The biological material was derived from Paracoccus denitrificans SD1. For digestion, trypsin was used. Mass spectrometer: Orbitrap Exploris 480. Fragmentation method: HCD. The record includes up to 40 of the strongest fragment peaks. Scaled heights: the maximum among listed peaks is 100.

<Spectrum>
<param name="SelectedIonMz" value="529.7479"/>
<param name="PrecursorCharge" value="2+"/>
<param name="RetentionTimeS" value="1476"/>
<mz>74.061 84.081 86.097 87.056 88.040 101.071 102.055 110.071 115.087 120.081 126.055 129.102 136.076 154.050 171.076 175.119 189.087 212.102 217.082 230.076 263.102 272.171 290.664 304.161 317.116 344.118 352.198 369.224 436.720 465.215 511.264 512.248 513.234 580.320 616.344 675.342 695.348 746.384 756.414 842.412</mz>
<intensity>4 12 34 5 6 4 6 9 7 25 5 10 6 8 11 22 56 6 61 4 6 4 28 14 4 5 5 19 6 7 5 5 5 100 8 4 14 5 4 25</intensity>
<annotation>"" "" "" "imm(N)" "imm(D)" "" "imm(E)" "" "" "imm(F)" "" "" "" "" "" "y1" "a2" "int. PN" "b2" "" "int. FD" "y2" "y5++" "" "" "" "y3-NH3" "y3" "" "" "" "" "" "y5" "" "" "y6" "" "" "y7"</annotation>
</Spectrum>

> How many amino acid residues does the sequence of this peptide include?
The peptide has 9 residues.

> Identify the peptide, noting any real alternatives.
SEFDPNPPR (high)

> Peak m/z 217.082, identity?
It is b2 at m/z 217.082: the first 2 residues (SE), charge 1+.